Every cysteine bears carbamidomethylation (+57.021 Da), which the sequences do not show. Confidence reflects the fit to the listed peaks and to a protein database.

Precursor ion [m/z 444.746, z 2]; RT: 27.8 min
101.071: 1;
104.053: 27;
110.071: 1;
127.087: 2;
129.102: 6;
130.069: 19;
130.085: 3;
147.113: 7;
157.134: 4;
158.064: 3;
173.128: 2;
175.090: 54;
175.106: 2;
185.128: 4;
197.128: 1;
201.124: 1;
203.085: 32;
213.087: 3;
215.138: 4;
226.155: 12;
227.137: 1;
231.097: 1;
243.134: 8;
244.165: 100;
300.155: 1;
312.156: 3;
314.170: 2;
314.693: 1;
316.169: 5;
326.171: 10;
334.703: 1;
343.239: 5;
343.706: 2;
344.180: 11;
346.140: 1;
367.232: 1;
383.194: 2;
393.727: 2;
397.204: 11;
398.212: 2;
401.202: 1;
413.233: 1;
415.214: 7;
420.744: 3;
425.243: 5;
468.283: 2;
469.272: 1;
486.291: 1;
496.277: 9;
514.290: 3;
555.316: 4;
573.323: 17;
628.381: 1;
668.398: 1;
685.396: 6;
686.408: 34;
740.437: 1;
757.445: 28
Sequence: MALETVPK
Confidence: very high
Molecular formula: C39H69N9O12S; Matched intensity: 79%; Neutral mass: 887.477 Da
Labelled peaks: y2 244.165 | a2 175.090 | y6 686.408 | b2 203.085 | y7 757.445 | immonium M 104.053 | y5 573.323 | y2-18 226.155 | int LET 344.180 | int LET-18 326.171 | int LE 243.134 | y1 147.113 | y1-18 129.102 | b3 316.169 | int AL 185.128 | int AL-28 157.134 | y5-18 555.316 | int LE-28 215.138 | y1-17 130.085 | int ET-18 213.087 | y6^2 343.706 | int ALE 314.170 | int TV-28 173.128 | int TV 201.124 | y6-18 668.398 | int ET 231.097 | int VP 197.128 | y2-17 227.137 | y6-18^2 334.703

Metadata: Conditions of this sample: run type: standard. Spectra were acquired by HCD fragmentation. Sample: chemically synthesised peptides.